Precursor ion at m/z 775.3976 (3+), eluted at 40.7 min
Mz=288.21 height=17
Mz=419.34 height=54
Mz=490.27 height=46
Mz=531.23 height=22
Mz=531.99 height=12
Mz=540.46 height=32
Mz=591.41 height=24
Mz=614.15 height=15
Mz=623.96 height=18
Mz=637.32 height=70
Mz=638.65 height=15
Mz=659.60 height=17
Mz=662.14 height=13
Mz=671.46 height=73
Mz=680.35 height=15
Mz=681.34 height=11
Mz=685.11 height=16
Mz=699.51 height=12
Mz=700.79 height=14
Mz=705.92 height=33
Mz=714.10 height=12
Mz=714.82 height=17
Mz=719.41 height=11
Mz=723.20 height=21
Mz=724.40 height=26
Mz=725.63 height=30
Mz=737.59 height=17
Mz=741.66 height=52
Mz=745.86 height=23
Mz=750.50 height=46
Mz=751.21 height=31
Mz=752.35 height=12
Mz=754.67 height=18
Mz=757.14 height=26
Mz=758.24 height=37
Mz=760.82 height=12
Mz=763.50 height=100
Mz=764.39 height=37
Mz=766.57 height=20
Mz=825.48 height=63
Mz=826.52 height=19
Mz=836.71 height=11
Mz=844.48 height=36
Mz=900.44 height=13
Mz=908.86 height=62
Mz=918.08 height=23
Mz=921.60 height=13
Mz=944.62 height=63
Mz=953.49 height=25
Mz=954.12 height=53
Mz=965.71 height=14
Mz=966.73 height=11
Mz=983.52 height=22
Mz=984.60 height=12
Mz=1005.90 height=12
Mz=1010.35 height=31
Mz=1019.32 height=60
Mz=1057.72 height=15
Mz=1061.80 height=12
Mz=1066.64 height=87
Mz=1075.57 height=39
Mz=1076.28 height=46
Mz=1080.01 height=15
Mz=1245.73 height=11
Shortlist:
#1 QTISHLAGSALFDSATSFAMIR (99%)
Elemental formula: C102H162N28O32S
Calculated monoisotopic mass: 2323.1631 Da
Error: +3.4 ppm
Share of listed intensity explained: 47%
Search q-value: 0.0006
From protein: Succinyl-CoA:3-ketoacid-coenzyme A transferase (Tb11.02.0290, Q386P1)
Residues: 344-365
Protein's organism: Trypanosoma brucei
Precursor neutral mass: 2323.171 Da
Marked peaks: 1066.64 [b21-H2O^2] | 671.46 [b13^2] | 637.32 [y5] | 825.48 [y7] | 944.62 [b19-H2O^2] | 1019.32 [b20^2] | 419.34 [y3] | 490.27 [y4] | 750.50 [b15^2] | 1075.57 [b21^2] | 844.48 [b17^2] | 540.46 [b11^2] | 724.40 [y6] | 953.49 [b19^2] | 918.08 [b18^2] | 983.52 [y9] | 826.52 [y7 iso1] | 714.82 [b14^2] | 288.21 [y2] | 680.35 [b6] | 614.15 [b12^2 or y11-H2O^2] | 984.60 [y9 iso1] | 1245.73 [y11]

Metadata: This sample is of Trypanosoma brucei origin. Recorded for this sample: material: cell lysate; treatment: affinity pull-down with TbUMSBP2 bait; extract: high-salt eluate, SDS-PAGE gel band, tryptic digest. For digestion, trypsin was used. Tandem mass spectra were obtained on LTQ Orbitrap by means of CID fragmentation. Fragments were measured at unit resolution, so match them within 0.5 m/z.